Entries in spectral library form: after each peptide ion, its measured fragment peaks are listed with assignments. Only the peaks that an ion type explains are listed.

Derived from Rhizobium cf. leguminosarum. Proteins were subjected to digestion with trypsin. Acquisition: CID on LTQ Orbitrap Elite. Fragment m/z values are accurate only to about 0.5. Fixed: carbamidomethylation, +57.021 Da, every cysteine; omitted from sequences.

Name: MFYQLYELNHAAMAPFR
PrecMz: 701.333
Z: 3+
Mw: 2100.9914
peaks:
419.1:8% <y3>
490.2:8% <y4>
608.9:18% <y15 3+>
621.2:16% <y5>
628.8:10% <y11 2+>
683.3:27% <b5>
684.2:15% <b5 isotope>
692.5:25% <y6>
710.3:36% <y12 2+>
741.7:13% <b12 2+>
766.8:35% <y13 2+>
831.1:25% <y14 2+>
912.9:100% <y15 2+>
986.4:22% <y16 2+>
//
Conf.: fairly confident, 90%

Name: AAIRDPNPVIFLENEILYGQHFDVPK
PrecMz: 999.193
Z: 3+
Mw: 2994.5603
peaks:
527.1:7% <b5>
597.7:8% <b11 2+>
605.1:6% <y5>
738.1:9% <b7>
742.2:10% <y6>
840.3:23% <b15 2+>
870.4:6% <y7>
896.9:12% <b16 2+>
927.3:32% <y8>
928.3:16% <y8 isotope>
934.4:18% <b9>
935.5:6% <b9 isotope>
953.4:5% <b17 2+>
1047.4:21% <b10>
1048.4:17% <b10 isotope>
1090.4:33% <y9>
1091.4:18% <y9 isotope>
1194.6:11% <b11>
1195.4:7% <b11 isotope>
1196.3:14% <b21 2+>
1203.5:35% <y10>
1204.5:14% <y10 isotope>
1235.0:12% <y21 2+>
1270.1:15% <b22 2+>
1307.6:6% <b12>
1316.5:13% <y11>
1317.6:6% <y11 isotope>
1327.5:53% <b23 2+>
1377.1:100% <b24 2+>
1436.7:8% <b13>
1437.6:6% <b13 isotope>
1688.6:5% <y14>
1792.7:5% <b16>
1793.7:6% <b16 isotope>
//
Conf.: confident, 99%

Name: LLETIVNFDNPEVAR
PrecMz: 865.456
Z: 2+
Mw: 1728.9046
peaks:
552.2:19% <b5-H2O>
570.3:15% <b5>
571.2:35% <y5>
651.3:14% <b6-H2O>
669.3:11% <b6>
685.3:21% <y6>
752.2:7% <y13 2+>
766.3:10% <b7-NH3>
783.4:7% <b7>
800.3:37% <y7>
856.2:10% <precursor-H2O 2+>
912.4:8% <b8-H2O>
930.4:12% <b8>
947.4:37% <y8>
1028.4:10% <b9-NH3>
1044.4:11% <y9-NH3>
1045.5:16% <b9>
1061.4:78% <y9>
1143.4:7% <y10-NH3>
1159.5:15% <b10>
1160.5:100% <y10>
1161.5:9% <y10 isotope>
1273.6:10% <y11>
1374.6:8% <y12>
1484.7:11% <b13>
1555.8:9% <b14>
//
Conf.: confident, 99%

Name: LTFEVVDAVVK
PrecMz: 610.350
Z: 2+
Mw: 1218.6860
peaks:
214.9:18% <b2>
344.1:25% <b3-H2O>
416.1:16% <y4>
491.1:20% <b4>
503.2:86% <y9 2+>
531.2:34% <y5>
572.2:15% <b5-H2O>
590.3:28% <b5>
601.2:80% <precursor-H2O 2+>
630.3:89% <y6>
631.4:16% <y6 isotope>
729.4:87% <y7>
730.4:22% <y7 isotope>
858.4:100% <y8>
859.5:32% <y8 isotope>
1005.5:86% <y9>
1006.5:39% <y9 isotope>
1073.6:24% <b10>
1074.6:12% <b10 isotope>
//
Conf.: confident, 99%